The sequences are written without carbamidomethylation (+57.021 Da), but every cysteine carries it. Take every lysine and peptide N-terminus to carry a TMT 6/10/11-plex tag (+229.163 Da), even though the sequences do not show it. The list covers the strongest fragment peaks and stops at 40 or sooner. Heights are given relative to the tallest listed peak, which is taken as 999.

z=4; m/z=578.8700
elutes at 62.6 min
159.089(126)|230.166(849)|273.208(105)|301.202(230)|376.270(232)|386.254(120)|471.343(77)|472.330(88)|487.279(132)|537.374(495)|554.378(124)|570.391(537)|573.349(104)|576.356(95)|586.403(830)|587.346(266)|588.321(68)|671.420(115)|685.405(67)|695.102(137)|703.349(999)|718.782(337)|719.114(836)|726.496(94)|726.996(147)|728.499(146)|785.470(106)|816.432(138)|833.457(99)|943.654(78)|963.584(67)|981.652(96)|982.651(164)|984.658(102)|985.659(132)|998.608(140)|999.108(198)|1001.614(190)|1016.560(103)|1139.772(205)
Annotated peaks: 376.27 (y1), 586.40 (y3), 943.65 (y4), 472.33 (y4^2+), 1139.77 (y6), 570.39 (y6^2+), 537.37 (y8^3+), 671.42 (y11^3+), 301.20 (b1), 487.28 (b2), 588.32 (b3), 703.35 (b4), 816.43 (b5), 587.35 (b6^2+), 685.41 (b8^2+), 576.36 (b9^3+), 471.34 (y2-H2O), 273.21 (a1), 554.38 (KPV internal), 159.09 (W immonium), 230.17 (whole tag)
Top candidate: AWTDIKPVKPIK
Certainty: 0.99
Modifications: only the fixed ones
Chemical formula: C99[13C]16H190N20[15N]4O24
Theoretical neutral mass: 2311.4803 Da
Precursor error: -12.7 ppm
Intensity explained: 64%
Cleavages seen: 9 of 11
Source protein: Microtubule-associated protein 6 (Map6, Q7TSJ2)
Organism: Mus musculus
Observed mass: 2311.451 Da
Order not shown by the fragments: P7-V8, P10-I11

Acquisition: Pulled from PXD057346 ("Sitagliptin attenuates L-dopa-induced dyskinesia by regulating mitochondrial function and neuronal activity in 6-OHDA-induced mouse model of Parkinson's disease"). The material is from Mus musculus. Conditions of this sample: run type: fraction series; material: striatum; mixed conditions: vehicle + L-dopa and sitagliptin + L-dopa; fraction: fraction 11. Enzyme used for proteolysis: trypsin. The mass spectrometer used was Orbitrap Exploris 240, with HCD as the fragmentation method.